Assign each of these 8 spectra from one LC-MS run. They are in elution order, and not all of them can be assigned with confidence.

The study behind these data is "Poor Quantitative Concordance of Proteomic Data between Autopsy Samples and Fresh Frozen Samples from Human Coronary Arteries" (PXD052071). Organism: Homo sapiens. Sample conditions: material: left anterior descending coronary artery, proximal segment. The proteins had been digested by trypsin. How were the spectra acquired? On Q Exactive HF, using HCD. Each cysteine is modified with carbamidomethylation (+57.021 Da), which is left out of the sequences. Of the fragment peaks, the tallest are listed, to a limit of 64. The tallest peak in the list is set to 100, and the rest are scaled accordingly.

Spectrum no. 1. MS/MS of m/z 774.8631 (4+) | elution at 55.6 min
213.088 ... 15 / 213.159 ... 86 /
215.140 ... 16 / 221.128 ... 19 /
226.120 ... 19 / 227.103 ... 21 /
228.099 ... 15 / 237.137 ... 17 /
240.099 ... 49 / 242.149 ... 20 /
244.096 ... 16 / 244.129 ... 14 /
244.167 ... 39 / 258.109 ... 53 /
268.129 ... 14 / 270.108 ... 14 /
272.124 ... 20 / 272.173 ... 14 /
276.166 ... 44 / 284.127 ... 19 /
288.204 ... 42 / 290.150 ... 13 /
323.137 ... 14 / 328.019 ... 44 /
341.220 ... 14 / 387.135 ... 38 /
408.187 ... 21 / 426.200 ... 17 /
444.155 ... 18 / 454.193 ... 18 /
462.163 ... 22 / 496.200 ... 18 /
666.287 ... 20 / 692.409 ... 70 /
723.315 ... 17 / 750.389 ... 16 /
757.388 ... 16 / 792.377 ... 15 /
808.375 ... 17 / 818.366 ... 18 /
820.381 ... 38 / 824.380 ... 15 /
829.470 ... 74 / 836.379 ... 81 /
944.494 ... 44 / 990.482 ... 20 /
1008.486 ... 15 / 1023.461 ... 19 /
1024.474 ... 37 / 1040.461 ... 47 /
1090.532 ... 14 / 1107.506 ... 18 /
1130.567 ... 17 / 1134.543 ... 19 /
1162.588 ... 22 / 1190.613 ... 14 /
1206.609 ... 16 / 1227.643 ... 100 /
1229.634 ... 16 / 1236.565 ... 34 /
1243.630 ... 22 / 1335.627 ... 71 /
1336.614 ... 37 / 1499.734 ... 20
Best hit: GFP[+15.9949]GPP[+15.9949]GPDGLP[+15.9949]GSM[+15.9949]GP[+15.9949]P[+15.9949]GTPSVDHGFLVTR - 15%; GFP[+15.9949]GP[+15.9949]P[+15.9949]GPDGLP[+15.9949]GSM[+15.9949]GPP[+15.9949]GTPSVDHGFLVTR - 10%; GFP[+15.9949]GP[+15.9949]P[+15.9949]GPDGLP[+15.9949]GSMGP[+15.9949]P[+15.9949]GTPSVDHGFLVTR - 10%; something else - 65%
Same sequence; the site is what is uncertain.
Assigned peaks (first sequence):
213.088 ... 15 (unassigned) / 213.159 ... 86 (unassigned) /
215.140 ... 16 (unassigned) / 221.128 ... 19 (unassigned) /
226.120 ... 19 (unassigned) / 227.103 ... 21 (unassigned) /
228.099 ... 15 (unassigned) / 237.137 ... 17 (unassigned) /
240.099 ... 49 (int(P[+15.9949]GS-H2O)) / 242.149 ... 20 (unassigned) /
244.096 ... 16 (unassigned) / 244.129 ... 14 (unassigned) /
244.167 ... 39 (unassigned) / 258.109 ... 53 (int(P[+15.9949]GS)) /
268.129 ... 14 (int(P[+15.9949]GP)) / 270.108 ... 14 (int(GPD)) /
272.124 ... 20 (int(P[+15.9949]GT)) / 272.173 ... 14 (unassigned) /
276.166 ... 44 (y2+) / 284.127 ... 19 (unassigned) /
288.204 ... 42 (unassigned) / 290.150 ... 13 (a3+) /
323.137 ... 14 (unassigned) / 328.019 ... 44 (unassigned) /
341.220 ... 14 (unassigned) / 387.135 ... 38 (unassigned) /
408.187 ... 21 (unassigned) / 426.200 ... 17 (unassigned) /
444.155 ... 18 (unassigned) / 454.193 ... 18 (unassigned) /
462.163 ... 22 (int(P[+15.9949]GSM[+15.9949]G)) / 496.200 ... 18 (unassigned) /
666.287 ... 20 (unassigned) / 692.409 ... 70 (y6+) /
723.315 ... 17 (unassigned) / 750.389 ... 16 (unassigned) /
757.388 ... 16 (unassigned) / 792.377 ... 15 (unassigned) /
808.375 ... 17 (unassigned) / 818.366 ... 18 (unassigned) /
820.381 ... 38 (unassigned) / 824.380 ... 15 (unassigned) /
829.470 ... 74 (y7+) / 836.379 ... 81 (unassigned) /
944.494 ... 44 (y8+) / 990.482 ... 20 (unassigned) /
1008.486 ... 15 (unassigned) / 1023.461 ... 19 (unassigned) /
1024.474 ... 37 (b11+) / 1040.461 ... 47 (unassigned) /
1090.532 ... 14 (unassigned) / 1107.506 ... 18 (unassigned) /
1130.567 ... 17 (unassigned) / 1134.543 ... 19 (unassigned) /
1162.588 ... 22 (unassigned) / 1190.613 ... 14 (unassigned) /
1206.609 ... 16 (unassigned) / 1227.643 ... 100 (y11+) /
1229.634 ... 16 (unassigned) / 1236.565 ... 34 (unassigned) /
1243.630 ... 22 (unassigned) / 1335.627 ... 71 (unassigned) /
1336.614 ... 37 (unassigned) / 1499.734 ... 20 (unassigned)

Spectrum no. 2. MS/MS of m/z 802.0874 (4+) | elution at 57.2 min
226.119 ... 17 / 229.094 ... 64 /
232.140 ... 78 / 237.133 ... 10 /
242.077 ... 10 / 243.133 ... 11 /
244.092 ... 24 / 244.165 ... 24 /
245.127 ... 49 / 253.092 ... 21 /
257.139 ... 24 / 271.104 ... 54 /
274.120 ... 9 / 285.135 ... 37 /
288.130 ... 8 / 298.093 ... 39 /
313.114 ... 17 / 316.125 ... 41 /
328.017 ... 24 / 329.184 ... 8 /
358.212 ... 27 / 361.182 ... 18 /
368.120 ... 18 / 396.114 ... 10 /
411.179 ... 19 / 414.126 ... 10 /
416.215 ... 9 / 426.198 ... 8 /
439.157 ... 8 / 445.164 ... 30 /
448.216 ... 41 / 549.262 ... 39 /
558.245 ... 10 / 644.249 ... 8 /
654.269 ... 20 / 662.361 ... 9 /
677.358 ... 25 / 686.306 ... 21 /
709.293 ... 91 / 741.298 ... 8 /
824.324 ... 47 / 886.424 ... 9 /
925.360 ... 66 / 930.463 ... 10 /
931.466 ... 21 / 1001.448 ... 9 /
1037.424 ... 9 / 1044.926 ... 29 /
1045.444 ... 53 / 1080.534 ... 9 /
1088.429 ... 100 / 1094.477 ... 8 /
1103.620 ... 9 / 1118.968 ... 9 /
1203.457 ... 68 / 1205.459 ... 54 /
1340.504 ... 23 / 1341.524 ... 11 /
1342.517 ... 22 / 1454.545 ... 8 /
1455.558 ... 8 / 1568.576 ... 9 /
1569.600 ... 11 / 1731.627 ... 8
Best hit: GGNSNGALCHFPFLYNNHN[+0.9840]YTDCTSEGR with an M+2 precursor - 90%
Molecular formula: C135H191N41O47S2
Monoisotopic mass: 3202.3257 Da
From protein: Fibronectin (FN1, P02751)
Species: Homo sapiens
Order taken from the database: G1-N3, N5-F11, P12-Y15, G27-R28
Assigned peaks:
226.119 ... 17 (unassigned) / 229.094 ... 64 (b3+) /
232.140 ... 78 (y2+) / 237.133 ... 10 (unassigned) /
242.077 ... 10 (unassigned) / 243.133 ... 11 (unassigned) /
244.092 ... 24 (unassigned) / 244.165 ... 24 (unassigned) /
245.127 ... 49 (int(FP)) / 253.092 ... 21 (int(HN[+0.9840])) /
257.139 ... 24 (int(HF-CO)) / 271.104 ... 54 (unassigned) /
274.120 ... 9 (int(LC)) / 285.135 ... 37 (int(HF)) /
288.130 ... 8 (a4+) / 298.093 ... 39 (unassigned) /
313.114 ... 17 (unassigned) / 316.125 ... 41 (b4+) /
328.017 ... 24 (unassigned) / 329.184 ... 8 (unassigned) /
358.212 ... 27 (int(PFL)) / 361.182 ... 18 (y3+) /
368.120 ... 18 (unassigned) / 396.114 ... 10 (unassigned) /
411.179 ... 19 (int(LCH)) / 414.126 ... 10 (unassigned) /
416.215 ... 9 (unassigned) / 426.198 ... 8 (unassigned) /
439.157 ... 8 (unassigned) / 445.164 ... 30 (int(CHF)) /
448.216 ... 41 (y4+) / 549.262 ... 39 (y5+) /
558.245 ... 10 (b11++) / 644.249 ... 8 (unassigned) /
654.269 ... 20 (unassigned) / 662.361 ... 9 (unassigned) /
677.358 ... 25 (unassigned) / 686.306 ... 21 (unassigned) /
709.293 ... 91 (y6+) / 741.298 ... 8 (unassigned) /
824.324 ... 47 (y7+) / 886.424 ... 9 (unassigned) /
925.360 ... 66 (y8+) / 930.463 ... 10 (unassigned) /
931.466 ... 21 (unassigned) / 1001.448 ... 9 (unassigned) /
1037.424 ... 9 (unassigned) / 1044.926 ... 29 (y17++) /
1045.444 ... 53 (unassigned) / 1080.534 ... 9 (unassigned) /
1088.429 ... 100 (y9+) / 1094.477 ... 8 (unassigned) /
1103.620 ... 9 (unassigned) / 1118.968 ... 9 (unassigned) /
1203.457 ... 68 (y10+) / 1205.459 ... 54 (unassigned) /
1340.504 ... 23 (y11+) / 1341.524 ... 11 (unassigned) /
1342.517 ... 22 (unassigned) / 1454.545 ... 8 (y12+) /
1455.558 ... 8 (y12+ 13C) / 1568.576 ... 9 (y13+) /
1569.600 ... 11 (unassigned) / 1731.627 ... 8 (unassigned)

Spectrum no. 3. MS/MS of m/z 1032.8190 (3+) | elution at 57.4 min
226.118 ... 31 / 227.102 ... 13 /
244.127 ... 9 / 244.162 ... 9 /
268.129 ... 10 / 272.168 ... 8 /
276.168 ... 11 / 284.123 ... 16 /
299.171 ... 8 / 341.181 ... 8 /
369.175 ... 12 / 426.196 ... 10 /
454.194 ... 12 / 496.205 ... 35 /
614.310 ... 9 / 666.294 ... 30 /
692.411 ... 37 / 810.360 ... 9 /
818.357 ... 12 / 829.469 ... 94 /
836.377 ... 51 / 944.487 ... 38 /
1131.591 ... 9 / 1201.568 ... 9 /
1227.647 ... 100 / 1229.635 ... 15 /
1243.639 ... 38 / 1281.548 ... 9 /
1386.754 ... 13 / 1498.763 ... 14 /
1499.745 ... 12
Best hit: GFP[+15.9949]GP[+15.9949]P[+15.9949]GPDGLP[+15.9949]GSM[+15.9949]GPP[+15.9949]GTPSVDHGFLVTR - 15%; GFP[+15.9949]GPP[+15.9949]GP[+15.9949]DGLP[+15.9949]GSM[+15.9949]GPP[+15.9949]GTPSVDHGFLVTR - 15%; GFP[+15.9949]GP[+15.9949]P[+15.9949]GP[+15.9949]DGLP[+15.9949]GSMGPP[+15.9949]GTPSVDHGFLVTR - 10%; something else - 60%
Same sequence; the site is what is uncertain.
Assigned peaks (first sequence):
226.118 ... 31 (unassigned) / 227.102 ... 13 (int(P[+15.9949]P[+15.9949])) /
244.127 ... 9 (unassigned) / 244.162 ... 9 (unassigned) /
268.129 ... 10 (int(P[+15.9949]GP)) / 272.168 ... 8 (unassigned) /
276.168 ... 11 (y2+) / 284.123 ... 16 (int(P[+15.9949]GP[+15.9949])) /
299.171 ... 8 (unassigned) / 341.181 ... 8 (int(GLP[+15.9949]G)) /
369.175 ... 12 (int(PP[+15.9949]GT)) / 426.196 ... 10 (unassigned) /
454.194 ... 12 (int(P[+15.9949]GP[+15.9949]P[+15.9949]G)) / 496.205 ... 35 (int(P[+15.9949]P[+15.9949]GPD)) /
614.310 ... 9 (unassigned) / 666.294 ... 30 (unassigned) /
692.411 ... 37 (y6+) / 810.360 ... 9 (unassigned) /
818.357 ... 12 (unassigned) / 829.469 ... 94 (y7+) /
836.377 ... 51 (unassigned) / 944.487 ... 38 (y8+) /
1131.591 ... 9 (unassigned) / 1201.568 ... 9 (unassigned) /
1227.647 ... 100 (y11+) / 1229.635 ... 15 (unassigned) /
1243.639 ... 38 (unassigned) / 1281.548 ... 9 (unassigned) /
1386.754 ... 13 (unassigned) / 1498.763 ... 14 (y14+) /
1499.745 ... 12 (unassigned)

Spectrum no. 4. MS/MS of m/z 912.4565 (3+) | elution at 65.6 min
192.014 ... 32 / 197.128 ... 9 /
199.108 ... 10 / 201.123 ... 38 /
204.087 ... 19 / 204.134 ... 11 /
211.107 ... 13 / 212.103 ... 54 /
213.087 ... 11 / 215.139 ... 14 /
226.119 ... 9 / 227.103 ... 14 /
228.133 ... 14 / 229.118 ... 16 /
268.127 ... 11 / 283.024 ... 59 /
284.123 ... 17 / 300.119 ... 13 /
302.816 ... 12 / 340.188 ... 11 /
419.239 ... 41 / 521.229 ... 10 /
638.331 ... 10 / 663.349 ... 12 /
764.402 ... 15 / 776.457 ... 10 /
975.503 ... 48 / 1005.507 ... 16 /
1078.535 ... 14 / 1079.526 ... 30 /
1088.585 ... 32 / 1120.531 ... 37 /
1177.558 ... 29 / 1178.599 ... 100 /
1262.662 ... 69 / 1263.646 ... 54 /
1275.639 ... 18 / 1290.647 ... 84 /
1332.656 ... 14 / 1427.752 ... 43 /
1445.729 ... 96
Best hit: GPP[+15.9949]GRP[+15.9949]GLP[+15.9949]GADGLP[+15.9949]GPPGTMLM[+15.9949]LPFR - 15%; GP[+15.9949]P[+15.9949]GRPGLP[+15.9949]GADGLP[+15.9949]GPP[+15.9949]GTMLMLPFR - 15%; something else - 70%
Same sequence; the site is what is uncertain.
Assigned peaks (first sequence):
192.014 ... 32 (unassigned) / 197.128 ... 9 (unassigned) /
199.108 ... 10 (unassigned) / 201.123 ... 38 (unassigned) /
204.087 ... 19 (unassigned) / 204.134 ... 11 (unassigned) /
211.107 ... 13 (int(PP[+15.9949])) / 212.103 ... 54 (unassigned) /
213.087 ... 11 (unassigned) / 215.139 ... 14 (unassigned) /
226.119 ... 9 (unassigned) / 227.103 ... 14 (unassigned) /
228.133 ... 14 (unassigned) / 229.118 ... 16 (unassigned) /
268.127 ... 11 (b3+) / 283.024 ... 59 (unassigned) /
284.123 ... 17 (unassigned) / 300.119 ... 13 (unassigned) /
302.816 ... 12 (unassigned) / 340.188 ... 11 (y5++) /
419.239 ... 41 (y3+) / 521.229 ... 10 (unassigned) /
638.331 ... 10 (y11++) / 663.349 ... 12 (unassigned) /
764.402 ... 15 (b8+) / 776.457 ... 10 (unassigned) /
975.503 ... 48 (unassigned) / 1005.507 ... 16 (b11+) /
1078.535 ... 14 (unassigned) / 1079.526 ... 30 (unassigned) /
1088.585 ... 32 (unassigned) / 1120.531 ... 37 (b12+) /
1177.558 ... 29 (b13+) / 1178.599 ... 100 (y10+) /
1262.662 ... 69 (unassigned) / 1263.646 ... 54 (unassigned) /
1275.639 ... 18 (y11+) / 1290.647 ... 84 (b14+) /
1332.656 ... 14 (y12+) / 1427.752 ... 43 (unassigned) /
1445.729 ... 96 (y13+)

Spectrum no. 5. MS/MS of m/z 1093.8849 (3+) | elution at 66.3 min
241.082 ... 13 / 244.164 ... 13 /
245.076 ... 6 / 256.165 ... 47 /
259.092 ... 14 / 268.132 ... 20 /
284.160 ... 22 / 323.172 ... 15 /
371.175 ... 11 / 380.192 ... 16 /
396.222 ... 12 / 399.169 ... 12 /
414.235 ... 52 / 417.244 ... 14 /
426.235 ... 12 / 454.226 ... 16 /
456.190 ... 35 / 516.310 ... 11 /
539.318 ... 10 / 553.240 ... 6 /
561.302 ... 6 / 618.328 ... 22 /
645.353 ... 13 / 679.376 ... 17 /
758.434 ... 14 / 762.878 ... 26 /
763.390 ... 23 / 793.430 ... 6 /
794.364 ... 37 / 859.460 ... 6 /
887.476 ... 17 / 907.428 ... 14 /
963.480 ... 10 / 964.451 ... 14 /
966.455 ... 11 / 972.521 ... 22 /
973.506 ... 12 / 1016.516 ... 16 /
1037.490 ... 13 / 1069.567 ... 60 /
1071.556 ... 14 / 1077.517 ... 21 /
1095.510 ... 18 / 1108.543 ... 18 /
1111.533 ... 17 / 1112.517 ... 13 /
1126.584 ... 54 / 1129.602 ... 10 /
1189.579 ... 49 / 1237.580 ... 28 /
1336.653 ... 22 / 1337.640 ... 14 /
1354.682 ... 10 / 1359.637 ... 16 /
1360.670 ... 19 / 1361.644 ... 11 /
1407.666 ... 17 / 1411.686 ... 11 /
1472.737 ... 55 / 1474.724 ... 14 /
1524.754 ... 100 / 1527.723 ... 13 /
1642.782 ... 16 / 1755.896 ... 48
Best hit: GP[+15.9949]IGAPGIGGP[+15.9949]PGEP[+15.9949]GLP[+15.9949]GIP[+15.9949]GPMGPP[+15.9949]GAIGFP[+15.9949]GPK - 40%; something else - 60%
Assigned peaks:
241.082 ... 13 (unassigned) / 244.164 ... 13 (y2+) /
245.076 ... 6 (unassigned) / 256.165 ... 47 (a3+) /
259.092 ... 14 (unassigned) / 268.132 ... 20 (unassigned) /
284.160 ... 22 (b3+) / 323.172 ... 15 (b4-H2O+) /
371.175 ... 11 (unassigned) / 380.192 ... 16 (unassigned) /
396.222 ... 12 (y4-H2O+) / 399.169 ... 12 (int(P[+15.9949]GPM)) /
414.235 ... 52 (y4+) / 417.244 ... 14 (unassigned) /
426.235 ... 12 (unassigned) / 454.226 ... 16 (int(P[+15.9949]GLP[+15.9949]G)) /
456.190 ... 35 (int(P[+15.9949]GPMG)) / 516.310 ... 11 (unassigned) /
539.318 ... 10 (unassigned) / 553.240 ... 6 (int(P[+15.9949]GPMGP)) /
561.302 ... 6 (y5+) / 618.328 ... 22 (y6+) /
645.353 ... 13 (unassigned) / 679.376 ... 17 (b8+) /
758.434 ... 14 (unassigned) / 762.878 ... 26 (y16++) /
763.390 ... 23 (unassigned) / 793.430 ... 6 (b10+) /
794.364 ... 37 (unassigned) / 859.460 ... 6 (y9+) /
887.476 ... 17 (unassigned) / 907.428 ... 14 (unassigned) /
963.480 ... 10 (unassigned) / 964.451 ... 14 (unassigned) /
966.455 ... 11 (unassigned) / 972.521 ... 22 (y10+) /
973.506 ... 12 (unassigned) / 1016.516 ... 16 (unassigned) /
1037.490 ... 13 (unassigned) / 1069.567 ... 60 (y11+) /
1071.556 ... 14 (unassigned) / 1077.517 ... 21 (unassigned) /
1095.510 ... 18 (unassigned) / 1108.543 ... 18 (unassigned) /
1111.533 ... 17 (unassigned) / 1112.517 ... 13 (unassigned) /
1126.584 ... 54 (y12+) / 1129.602 ... 10 (unassigned) /
1189.579 ... 49 (b14+) / 1237.580 ... 28 (unassigned) /
1336.653 ... 22 (unassigned) / 1337.640 ... 14 (y14-NH3+) /
1354.682 ... 10 (y14+) / 1359.637 ... 16 (b16+) /
1360.670 ... 19 (unassigned) / 1361.644 ... 11 (unassigned) /
1407.666 ... 17 (unassigned) / 1411.686 ... 11 (y15+) /
1472.737 ... 55 (b17+) / 1474.724 ... 14 (unassigned) /
1524.754 ... 100 (y16+) / 1527.723 ... 13 (unassigned) /
1642.782 ... 16 (b19+) / 1755.896 ... 48 (b20+)

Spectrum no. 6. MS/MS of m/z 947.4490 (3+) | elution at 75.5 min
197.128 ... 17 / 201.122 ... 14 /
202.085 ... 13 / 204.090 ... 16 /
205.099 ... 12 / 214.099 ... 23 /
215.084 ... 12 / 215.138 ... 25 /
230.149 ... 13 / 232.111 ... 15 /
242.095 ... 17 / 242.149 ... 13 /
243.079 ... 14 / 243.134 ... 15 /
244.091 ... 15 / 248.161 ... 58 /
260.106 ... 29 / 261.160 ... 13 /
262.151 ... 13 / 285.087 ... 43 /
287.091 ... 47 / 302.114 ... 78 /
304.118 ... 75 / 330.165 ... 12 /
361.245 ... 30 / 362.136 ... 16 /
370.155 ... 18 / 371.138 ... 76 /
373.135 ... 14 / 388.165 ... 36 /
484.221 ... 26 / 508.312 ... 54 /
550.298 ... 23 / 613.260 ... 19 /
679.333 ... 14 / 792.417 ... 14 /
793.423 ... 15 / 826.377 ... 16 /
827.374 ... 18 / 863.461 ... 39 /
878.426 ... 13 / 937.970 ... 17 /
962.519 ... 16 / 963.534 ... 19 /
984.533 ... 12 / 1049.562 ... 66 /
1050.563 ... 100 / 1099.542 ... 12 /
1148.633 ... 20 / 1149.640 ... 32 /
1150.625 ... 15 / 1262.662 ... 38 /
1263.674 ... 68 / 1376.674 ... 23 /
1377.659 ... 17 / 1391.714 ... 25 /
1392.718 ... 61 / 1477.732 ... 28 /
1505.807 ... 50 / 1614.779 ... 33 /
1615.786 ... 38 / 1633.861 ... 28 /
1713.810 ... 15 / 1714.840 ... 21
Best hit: WN[+0.9840]ITMESYVVHTNYDEYAIFLTK with an M+2 precursor - 85%; something else - 15%
Molecular formula: C132H188N28O40S
Monoisotopic mass: 2837.3258 Da
From protein: Protein AMBP (AMBP, P02760)
Species: Homo sapiens
Order taken from the database: W1-N2, I3-V10, N13-D15, E16-I19, T22-K23
Assigned peaks:
197.128 ... 17 (unassigned) / 201.122 ... 14 (unassigned) /
202.085 ... 13 (unassigned) / 204.090 ... 16 (unassigned) /
205.099 ... 12 (unassigned) / 214.099 ... 23 (unassigned) /
215.084 ... 12 (unassigned) / 215.138 ... 25 (unassigned) /
230.149 ... 13 (y2-H2O+) / 232.111 ... 15 (unassigned) /
242.095 ... 17 (unassigned) / 242.149 ... 13 (unassigned) /
243.079 ... 14 (unassigned) / 243.134 ... 15 (unassigned) /
244.091 ... 15 (unassigned) / 248.161 ... 58 (y2+) /
260.106 ... 29 (unassigned) / 261.160 ... 13 (unassigned) /
262.151 ... 13 (unassigned) / 285.087 ... 43 (b2-NH3+) /
287.091 ... 47 (unassigned) / 302.114 ... 78 (b2+) /
304.118 ... 75 (unassigned) / 330.165 ... 12 (int(N[+0.9840]IT)) /
361.245 ... 30 (y3+) / 362.136 ... 16 (int(TME)) /
370.155 ... 18 (unassigned) / 371.138 ... 76 (unassigned) /
373.135 ... 14 (unassigned) / 388.165 ... 36 (unassigned) /
484.221 ... 26 (unassigned) / 508.312 ... 54 (y4+) /
550.298 ... 23 (unassigned) / 613.260 ... 19 (unassigned) /
679.333 ... 14 (unassigned) / 792.417 ... 14 (unassigned) /
793.423 ... 15 (unassigned) / 826.377 ... 16 (unassigned) /
827.374 ... 18 (unassigned) / 863.461 ... 39 (unassigned) /
878.426 ... 13 (unassigned) / 937.970 ... 17 (unassigned) /
962.519 ... 16 (unassigned) / 963.534 ... 19 (unassigned) /
984.533 ... 12 (y8+) / 1049.562 ... 66 (unassigned) /
1050.563 ... 100 (unassigned) / 1099.542 ... 12 (unassigned) /
1148.633 ... 20 (unassigned) / 1149.640 ... 32 (unassigned) /
1150.625 ... 15 (unassigned) / 1262.662 ... 38 (unassigned) /
1263.674 ... 68 (unassigned) / 1376.674 ... 23 (y11+) /
1377.659 ... 17 (unassigned) / 1391.714 ... 25 (unassigned) /
1392.718 ... 61 (unassigned) / 1477.732 ... 28 (y12+) /
1505.807 ... 50 (unassigned) / 1614.779 ... 33 (y13+) /
1615.786 ... 38 (y13+ 13C) / 1633.861 ... 28 (unassigned) /
1713.810 ... 15 (unassigned) / 1714.840 ... 21 (unassigned)

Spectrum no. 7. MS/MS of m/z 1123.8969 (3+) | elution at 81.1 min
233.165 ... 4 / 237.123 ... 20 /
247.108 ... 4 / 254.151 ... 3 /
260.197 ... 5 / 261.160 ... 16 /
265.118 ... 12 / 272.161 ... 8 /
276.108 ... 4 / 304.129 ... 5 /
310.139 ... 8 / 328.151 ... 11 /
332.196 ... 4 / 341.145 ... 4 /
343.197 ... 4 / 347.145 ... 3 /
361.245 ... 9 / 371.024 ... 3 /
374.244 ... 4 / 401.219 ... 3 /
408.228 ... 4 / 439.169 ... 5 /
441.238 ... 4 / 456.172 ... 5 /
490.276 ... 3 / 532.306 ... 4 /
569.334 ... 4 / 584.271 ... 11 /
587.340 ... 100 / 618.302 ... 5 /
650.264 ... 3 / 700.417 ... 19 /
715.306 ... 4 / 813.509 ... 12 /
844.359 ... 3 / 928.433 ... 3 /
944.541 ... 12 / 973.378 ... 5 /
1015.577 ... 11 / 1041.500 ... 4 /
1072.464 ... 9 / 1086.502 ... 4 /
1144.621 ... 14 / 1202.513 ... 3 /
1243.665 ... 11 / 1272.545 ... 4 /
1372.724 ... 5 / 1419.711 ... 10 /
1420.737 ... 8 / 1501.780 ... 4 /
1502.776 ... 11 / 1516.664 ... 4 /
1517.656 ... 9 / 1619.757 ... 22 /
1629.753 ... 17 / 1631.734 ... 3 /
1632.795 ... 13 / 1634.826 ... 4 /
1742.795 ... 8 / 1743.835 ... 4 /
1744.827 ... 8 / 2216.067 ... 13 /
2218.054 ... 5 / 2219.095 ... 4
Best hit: YTGN[+0.9840]ASALFILPDQDKMEEVEAMLLPETLK with an M+2 precursor - 75%; YTGNASALFILPDQDKMEEVEAMLLPETLK with an M+3 precursor - 15%
A deamidated peptide is hard to tell from a heavier isotope of the unmodified one.
From protein: Alpha-1-antichymotrypsin (SERPINA3, P01011)
Species: Homo sapiens
Assigned peaks (first sequence):
233.165 ... 4 (int(LF-CO)) / 237.123 ... 20 (a2+) /
247.108 ... 4 (b2-H2O+) / 254.151 ... 3 (unassigned) /
260.197 ... 5 (y2+) / 261.160 ... 16 (int(LF)) /
265.118 ... 12 (b2+) / 272.161 ... 8 (int(SAL)) /
276.108 ... 4 (unassigned) / 304.129 ... 5 (b3-H2O+) /
310.139 ... 8 (unassigned) / 328.151 ... 11 (unassigned) /
332.196 ... 4 (int(ALF)) / 341.145 ... 4 (int(PDQ)) /
343.197 ... 4 (int(ASAL)) / 347.145 ... 3 (unassigned) /
361.245 ... 9 (y3+) / 371.024 ... 3 (unassigned) /
374.244 ... 4 (int(LFI)) / 401.219 ... 3 (unassigned) /
408.228 ... 4 (unassigned) / 439.169 ... 5 (unassigned) /
441.238 ... 4 (unassigned) / 456.172 ... 5 (int(PDQD)) /
490.276 ... 3 (y4+) / 532.306 ... 4 (unassigned) /
569.334 ... 4 (y5-H2O+) / 584.271 ... 11 (unassigned) /
587.340 ... 100 (y5+) / 618.302 ... 5 (unassigned) /
650.264 ... 3 (unassigned) / 700.417 ... 19 (y6+) /
715.306 ... 4 (int(PDQDKM)) / 813.509 ... 12 (y7+) /
844.359 ... 3 (unassigned) / 928.433 ... 3 (unassigned) /
944.541 ... 12 (y8+) / 973.378 ... 5 (unassigned) /
1015.577 ... 11 (y9+) / 1041.500 ... 4 (unassigned) /
1072.464 ... 9 (unassigned) / 1086.502 ... 4 (unassigned) /
1144.621 ... 14 (y10+) / 1202.513 ... 3 (unassigned) /
1243.665 ... 11 (y11+) / 1272.545 ... 4 (unassigned) /
1372.724 ... 5 (y12+) / 1419.711 ... 10 (unassigned) /
1420.737 ... 8 (unassigned) / 1501.780 ... 4 (y13+) /
1502.776 ... 11 (y13+ 13C) / 1516.664 ... 4 (unassigned) /
1517.656 ... 9 (unassigned) / 1619.757 ... 22 (unassigned) /
1629.753 ... 17 (unassigned) / 1631.734 ... 3 (unassigned) /
1632.795 ... 13 (y14+) / 1634.826 ... 4 (unassigned) /
1742.795 ... 8 (unassigned) / 1743.835 ... 4 (unassigned) /
1744.827 ... 8 (unassigned) / 2216.067 ... 13 (y19+) /
2218.054 ... 5 (unassigned) / 2219.095 ... 4 (unassigned)

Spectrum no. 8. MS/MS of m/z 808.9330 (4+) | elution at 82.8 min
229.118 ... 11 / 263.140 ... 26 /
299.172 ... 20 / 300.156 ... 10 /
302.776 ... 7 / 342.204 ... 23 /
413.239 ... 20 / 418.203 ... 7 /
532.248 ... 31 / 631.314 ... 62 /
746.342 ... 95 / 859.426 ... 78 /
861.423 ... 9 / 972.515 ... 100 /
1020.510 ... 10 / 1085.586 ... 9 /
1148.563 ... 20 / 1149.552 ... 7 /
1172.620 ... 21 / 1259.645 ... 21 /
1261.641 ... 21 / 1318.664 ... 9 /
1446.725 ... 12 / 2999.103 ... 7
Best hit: LVEAAEAHAQQLGQLALN[+0.9840]LSSIILDVNQDR with an M+2 precursor - 70%; LVEAAEAHAQQLGQLALNLSSIILDVNQDR with an M+3 precursor - 20%
A deamidated peptide is hard to tell from a heavier isotope of the unmodified one.
From protein: Laminin subunit alpha-5 (LAMA5, O15230)
Species: Homo sapiens
Assigned peaks (first sequence):
229.118 ... 11 (int(VE)) / 263.140 ... 26 (unassigned) /
299.172 ... 20 (int(QLG)) / 300.156 ... 10 (int(VEA)) /
302.776 ... 7 (unassigned) / 342.204 ... 23 (b3+) /
413.239 ... 20 (b4+) / 418.203 ... 7 (y3+) /
532.248 ... 31 (y4+) / 631.314 ... 62 (y5+) /
746.342 ... 95 (y6+) / 859.426 ... 78 (y7+) /
861.423 ... 9 (unassigned) / 972.515 ... 100 (y8+) /
1020.510 ... 10 (b10+) / 1085.586 ... 9 (y9+) /
1148.563 ... 20 (b11+) / 1149.552 ... 7 (unassigned) /
1172.620 ... 21 (y10+) / 1259.645 ... 21 (y11+) /
1261.641 ... 21 (b12+) / 1318.664 ... 9 (b13+) /
1446.725 ... 12 (b14+) / 2999.103 ... 7 (unassigned)